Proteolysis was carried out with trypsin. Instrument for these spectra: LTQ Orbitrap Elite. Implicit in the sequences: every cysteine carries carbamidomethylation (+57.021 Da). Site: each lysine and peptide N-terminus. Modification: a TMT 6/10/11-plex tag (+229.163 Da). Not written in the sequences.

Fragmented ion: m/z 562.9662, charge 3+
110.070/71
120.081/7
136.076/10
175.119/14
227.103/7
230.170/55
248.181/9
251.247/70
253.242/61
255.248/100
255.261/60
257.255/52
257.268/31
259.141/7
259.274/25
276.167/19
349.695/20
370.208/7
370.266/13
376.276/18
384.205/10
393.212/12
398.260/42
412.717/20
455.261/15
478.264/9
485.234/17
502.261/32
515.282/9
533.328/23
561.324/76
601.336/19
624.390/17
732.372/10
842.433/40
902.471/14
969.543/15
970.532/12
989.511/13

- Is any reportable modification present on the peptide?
  No modifications to list.

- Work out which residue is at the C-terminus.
  It is arginine (R).

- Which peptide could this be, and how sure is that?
  1) PAYHSGLMVPETR - high

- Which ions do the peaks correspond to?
  110.070 -> Imm-H, 136.076 -> Imm-Y, 175.119 -> y1, 227.103 -> int(PE), 230.170 -> whole tag, 259.141 -> y2-NH3, 276.167 -> y2, 349.695 -> b4²⁺, 370.266 -> a2, 384.205 -> b5-H2O²⁺, 393.212 -> b5²⁺, 398.260 -> b2, 412.717 -> b6-H2O²⁺, 478.264 -> b7²⁺, 485.234 -> y4-NH3, 502.261 -> y4, 533.328 -> a3, 561.324 -> b3, 601.336 -> y5, 732.372 -> y6, 842.433 -> b6, 902.471 -> y8, 989.511 -> y9

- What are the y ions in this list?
  y1, y2, y4, y5, y6, y8 and y9.

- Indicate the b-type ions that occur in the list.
  b2, b3, b4, b5, b6 and b7.

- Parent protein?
  Actin-related protein 2/3 complex subunit 3 (A0A3Q2DMU1), residues 2 to 14; it is shared, with other genes numbering 1.